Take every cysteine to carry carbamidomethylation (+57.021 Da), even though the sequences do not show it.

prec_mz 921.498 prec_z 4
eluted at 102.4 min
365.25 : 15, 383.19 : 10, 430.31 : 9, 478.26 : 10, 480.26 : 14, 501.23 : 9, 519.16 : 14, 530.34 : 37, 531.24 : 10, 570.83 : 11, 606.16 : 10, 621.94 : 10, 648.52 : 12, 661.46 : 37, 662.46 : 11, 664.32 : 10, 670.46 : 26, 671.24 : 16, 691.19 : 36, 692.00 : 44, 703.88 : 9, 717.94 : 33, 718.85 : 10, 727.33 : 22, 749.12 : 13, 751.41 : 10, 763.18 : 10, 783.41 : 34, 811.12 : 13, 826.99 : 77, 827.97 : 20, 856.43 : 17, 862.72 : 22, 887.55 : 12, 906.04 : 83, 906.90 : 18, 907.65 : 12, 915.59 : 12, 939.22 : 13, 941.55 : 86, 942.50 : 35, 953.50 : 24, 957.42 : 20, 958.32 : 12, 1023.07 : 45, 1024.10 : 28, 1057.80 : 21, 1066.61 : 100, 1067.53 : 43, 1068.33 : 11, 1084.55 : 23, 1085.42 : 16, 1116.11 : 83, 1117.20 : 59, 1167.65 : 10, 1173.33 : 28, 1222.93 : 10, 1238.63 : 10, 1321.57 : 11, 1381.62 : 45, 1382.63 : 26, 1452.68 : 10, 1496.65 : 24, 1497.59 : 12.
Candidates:
- EKAEELGVTPLATIVSYASAGVDPSIMGIGPVPASKK, 0.99
PTMs: none; Chemical formula: C164H272N40O53S; Protein: Acetyl-CoA acetyltransferase (HMPREF0389_00745, D6GPX2); Location: 262-298; Organism: Filifactor alocis; Observed mass: 3681.963 Da; Residues the ladder does not order: E1-V8, P10-L11, G21-V22, P24-I26, G28-I29, G30-V32, P33-K37
Annotation: 530.34 [y(5)+], 531.24 [y(5)+ isotope], 670.46 [b(13)++], 727.33 [b(14)++], 749.12 [y(15)++], 783.41 [y(8)+], 826.99 [y(17)++], 856.43 [b(8)+], 862.72 [y(18)++], 906.04 [y(19)++], 941.55 [y(20)++], 953.50 [y(10)+], 957.42 [b(9)+], 958.32 [b(9)+ isotope], 1023.07 [y(21)++], 1066.61 [y(22)++], 1084.55 [y(11)+], 1085.42 [y(11)+ isotope], 1116.11 [y(23)++], 1167.65 [b(11)+], 1238.63 [b(12)+], 1321.57 [b(13)-H2O+], 1381.62 [y(14)+], 1382.63 [y(14)+ isotope], 1452.68 [b(14)+], 1496.65 [y(15)+], 1497.59 [y(15)+ isotope]

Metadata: The biological source of the sample is Filifactor alocis. Protease: trypsin. Mass spectrometer Orbitrap Fusion, fragmentation HCD. Expect fragment mass errors of up to 0.5 m/z.